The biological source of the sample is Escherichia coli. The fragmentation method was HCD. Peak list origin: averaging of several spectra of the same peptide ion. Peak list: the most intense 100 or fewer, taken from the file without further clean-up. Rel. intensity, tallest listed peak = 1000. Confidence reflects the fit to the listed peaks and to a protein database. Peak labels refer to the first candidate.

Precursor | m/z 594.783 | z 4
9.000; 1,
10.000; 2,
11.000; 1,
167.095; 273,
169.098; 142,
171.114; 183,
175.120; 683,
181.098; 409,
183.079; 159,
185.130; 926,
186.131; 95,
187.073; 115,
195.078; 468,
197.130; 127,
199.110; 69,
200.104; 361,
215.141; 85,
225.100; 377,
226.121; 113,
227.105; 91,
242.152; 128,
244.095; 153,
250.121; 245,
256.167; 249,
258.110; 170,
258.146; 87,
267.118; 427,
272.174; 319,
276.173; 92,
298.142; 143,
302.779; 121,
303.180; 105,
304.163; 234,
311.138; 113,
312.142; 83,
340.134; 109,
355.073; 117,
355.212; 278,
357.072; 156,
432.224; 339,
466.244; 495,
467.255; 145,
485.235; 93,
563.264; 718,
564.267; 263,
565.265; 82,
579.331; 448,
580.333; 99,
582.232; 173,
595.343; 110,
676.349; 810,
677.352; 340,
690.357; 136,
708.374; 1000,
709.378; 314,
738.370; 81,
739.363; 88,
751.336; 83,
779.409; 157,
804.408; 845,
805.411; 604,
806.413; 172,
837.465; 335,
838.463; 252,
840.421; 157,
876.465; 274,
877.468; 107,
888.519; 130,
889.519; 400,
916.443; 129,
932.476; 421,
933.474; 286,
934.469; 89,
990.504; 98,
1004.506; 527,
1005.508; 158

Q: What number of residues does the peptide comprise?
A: It contains 19 residues.

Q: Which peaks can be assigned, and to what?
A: 708.374 y5+, 175.120 y1+, 466.244 y3+, 579.331 y4+, 225.100 b2+, 709.378 y5+ iso1, 876.465 y7+, 582.232 b5+, 779.409 y6+, 467.255 y3+ iso1, 298.142 int(PAE), 690.357 y5-H2O+, 877.468 y7+ iso1, 303.180 y2+, 580.333 y4+ iso1, 990.504 y8+

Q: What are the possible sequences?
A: SHQNDKYWNNVNPAEIYQR, 99%

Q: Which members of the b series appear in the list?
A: b2 and b5.